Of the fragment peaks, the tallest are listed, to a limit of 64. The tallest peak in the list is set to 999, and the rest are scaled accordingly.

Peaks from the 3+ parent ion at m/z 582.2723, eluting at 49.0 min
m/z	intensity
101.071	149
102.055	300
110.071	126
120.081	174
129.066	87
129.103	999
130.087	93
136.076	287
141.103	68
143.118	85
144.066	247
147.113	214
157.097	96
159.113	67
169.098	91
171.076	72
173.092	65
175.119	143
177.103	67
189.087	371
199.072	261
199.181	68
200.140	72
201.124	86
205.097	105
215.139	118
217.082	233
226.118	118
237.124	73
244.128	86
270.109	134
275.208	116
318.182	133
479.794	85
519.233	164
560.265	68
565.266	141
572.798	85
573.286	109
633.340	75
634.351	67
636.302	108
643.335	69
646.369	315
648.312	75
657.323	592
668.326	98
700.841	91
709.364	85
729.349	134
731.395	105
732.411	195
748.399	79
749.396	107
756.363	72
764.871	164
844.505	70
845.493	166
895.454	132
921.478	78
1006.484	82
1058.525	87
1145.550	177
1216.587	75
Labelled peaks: 129.10 -> y1-H2O, 657.32 -> y11++, 189.09 -> a2, 136.08 -> imm(Y), 199.07 -> b2-H2O, 217.08 -> b2, 147.11 -> y1, 1145.55 -> y9, 764.87 -> y14++, 729.35 -> y13++, 270.11 -> b3-H2O, 895.45 -> y7, 275.21 -> y2, 668.33 -> y5, 130.09 -> y1-NH3, 700.84 -> y12++, 1058.53 -> y8, 244.13 -> y4-H2O++, 1216.59 -> y10, 648.31 -> y11-H2O++, 756.36 -> y14-NH3++
Hits: {"DTAGSPASYNLYDDKK": "almost certain"}
Molecular formula: C75H113N19O29; Precursor error: -0.1 ppm; Explained intensity: 48%; Backbone bonds with an ion: 11 of 15; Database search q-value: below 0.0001; Stretches of unproven order: D1-T2, N10-L11, Y12-D14

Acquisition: Recorded for this sample: material: tempeh; extract: SDS lysate, S-Trap tryptic peptides. Proteins were cut into peptides with trypsin. Precursors were fragmented using HCD; instrument: Orbitrap Exploris 480.